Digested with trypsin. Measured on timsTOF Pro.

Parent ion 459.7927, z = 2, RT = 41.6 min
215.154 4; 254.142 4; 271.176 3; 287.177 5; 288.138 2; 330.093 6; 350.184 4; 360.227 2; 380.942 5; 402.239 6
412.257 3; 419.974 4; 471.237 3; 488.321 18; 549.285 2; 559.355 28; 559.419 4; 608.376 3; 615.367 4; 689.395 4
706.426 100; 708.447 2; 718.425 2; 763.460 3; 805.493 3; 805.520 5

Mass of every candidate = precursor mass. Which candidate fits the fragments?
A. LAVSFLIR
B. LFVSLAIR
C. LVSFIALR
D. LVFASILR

D, which is LVFASILR. b and y ions matched in the spectrum: 1 for A, 3 for B, 2 for C and 5 for D.

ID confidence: firm
Ions assigned:
271.176  y2-NH3
360.227  b3
488.321  y4
559.355  y5
689.395  y6-NH3
706.426  y6
805.493  y7